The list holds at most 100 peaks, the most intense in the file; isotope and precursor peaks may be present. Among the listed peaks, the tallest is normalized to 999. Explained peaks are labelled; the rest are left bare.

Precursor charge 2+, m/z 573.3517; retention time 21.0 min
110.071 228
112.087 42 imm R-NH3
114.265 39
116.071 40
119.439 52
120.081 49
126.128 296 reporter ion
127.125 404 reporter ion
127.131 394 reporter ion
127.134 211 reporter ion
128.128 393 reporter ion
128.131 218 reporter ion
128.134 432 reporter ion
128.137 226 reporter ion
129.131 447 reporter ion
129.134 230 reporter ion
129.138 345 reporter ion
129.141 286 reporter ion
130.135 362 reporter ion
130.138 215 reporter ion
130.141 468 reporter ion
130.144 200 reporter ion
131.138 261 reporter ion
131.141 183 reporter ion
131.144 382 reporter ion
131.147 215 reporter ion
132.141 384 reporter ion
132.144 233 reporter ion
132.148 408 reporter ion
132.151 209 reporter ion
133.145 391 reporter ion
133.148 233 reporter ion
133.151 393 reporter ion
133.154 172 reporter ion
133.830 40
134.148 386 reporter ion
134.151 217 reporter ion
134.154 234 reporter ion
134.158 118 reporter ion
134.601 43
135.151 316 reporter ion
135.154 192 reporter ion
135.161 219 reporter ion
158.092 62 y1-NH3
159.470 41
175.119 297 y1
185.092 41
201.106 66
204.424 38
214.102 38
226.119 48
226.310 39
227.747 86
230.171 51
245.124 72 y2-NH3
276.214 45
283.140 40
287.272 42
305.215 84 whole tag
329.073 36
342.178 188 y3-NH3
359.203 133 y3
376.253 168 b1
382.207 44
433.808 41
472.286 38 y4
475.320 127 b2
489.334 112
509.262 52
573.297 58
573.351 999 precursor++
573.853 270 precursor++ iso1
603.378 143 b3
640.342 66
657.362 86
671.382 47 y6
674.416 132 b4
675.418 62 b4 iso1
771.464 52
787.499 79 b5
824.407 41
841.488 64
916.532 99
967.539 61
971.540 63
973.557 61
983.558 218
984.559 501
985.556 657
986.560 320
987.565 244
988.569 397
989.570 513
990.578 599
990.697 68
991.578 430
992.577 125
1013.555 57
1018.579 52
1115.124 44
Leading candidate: (+304.21)-AVQALPSR [98%]
Precursor mass error: -0.0 ppm
Source protein: Syntaxin-16 (STX16, O14662)
Organism: Homo sapiens

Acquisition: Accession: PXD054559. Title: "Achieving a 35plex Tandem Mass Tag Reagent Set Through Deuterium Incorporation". The sample originates from Homo sapiens. Cleavage enzyme: trypsin. MS/MS fragmentation: HCD.